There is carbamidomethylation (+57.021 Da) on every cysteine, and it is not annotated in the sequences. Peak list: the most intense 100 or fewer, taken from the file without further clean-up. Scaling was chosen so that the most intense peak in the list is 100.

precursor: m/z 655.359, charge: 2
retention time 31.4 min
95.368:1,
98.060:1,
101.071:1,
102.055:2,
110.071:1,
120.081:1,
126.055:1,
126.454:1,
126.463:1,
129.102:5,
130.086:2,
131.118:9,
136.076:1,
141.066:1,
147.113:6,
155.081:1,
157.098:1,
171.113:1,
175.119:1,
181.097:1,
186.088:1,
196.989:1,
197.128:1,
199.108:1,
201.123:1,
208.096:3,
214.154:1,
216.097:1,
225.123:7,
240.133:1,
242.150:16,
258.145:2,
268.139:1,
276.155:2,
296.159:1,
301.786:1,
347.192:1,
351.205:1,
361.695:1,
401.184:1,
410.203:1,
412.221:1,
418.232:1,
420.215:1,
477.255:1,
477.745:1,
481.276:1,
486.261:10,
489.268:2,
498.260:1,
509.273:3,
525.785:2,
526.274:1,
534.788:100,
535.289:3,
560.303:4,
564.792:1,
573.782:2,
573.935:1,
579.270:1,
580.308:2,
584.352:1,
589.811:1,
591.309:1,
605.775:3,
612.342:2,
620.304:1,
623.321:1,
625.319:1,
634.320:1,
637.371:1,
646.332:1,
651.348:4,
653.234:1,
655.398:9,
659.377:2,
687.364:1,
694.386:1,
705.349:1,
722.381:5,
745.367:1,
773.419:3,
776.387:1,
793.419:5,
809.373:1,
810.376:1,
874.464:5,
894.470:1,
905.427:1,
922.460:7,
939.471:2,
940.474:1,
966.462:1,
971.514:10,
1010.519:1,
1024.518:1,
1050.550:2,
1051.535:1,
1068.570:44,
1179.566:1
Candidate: IQPPTNVAAAAEK (near certain)
Modifications: none; Formula: C57H96N16O19; Explained intensity: 78%; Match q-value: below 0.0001; Measured neutral mass: 1308.703 Da; Stretches of unproven order: I1-Q2
Peak annotations: 101.071 (Imm-Q); 102.055 (Imm-E); 129.102 (y1-18); 130.086 (y1-17); 147.113 (y1); 171.113 (int VA); 181.097 (int PT-18); 199.108 (int PT); 214.154 (a2); 216.097 (int TN); 225.123 (b2-17); 242.150 (b2); 258.145 (y2-18); 276.155 (y2); 296.159 (int PPT); 347.192 (y3); 410.203 (int PPTN); 412.221 (int PTNV); 418.232 (y4); 477.255 (y10-18^2); 477.745 (y10-17^2); 486.261 (y10^2); 489.268 (y5); 509.273 (int PPTNV); 525.785 (y11-18^2); 526.274 (y11-17^2); 534.788 (y11^2); 535.289 (y11^2+i); 560.303 (y6); 580.308 (int PPTNVA); 589.811 (y12-18^2); 634.320 (b6-17); 651.348 (b6); 659.377 (y7); 773.419 (y8); 874.464 (y9); 971.514 (y10); 1050.550 (y11-18); 1051.535 (y11-17); 1068.570 (y11)

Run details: Species of origin: Sordaria macrospora. Sample details: strain: R19027 (wild type); genotype: wild type; genome: PRJNA391581; material: mycelium; time: 7 days; medium: BMM liquid medium; method: trypsin digestion, pH 8. Protease used: trypsin.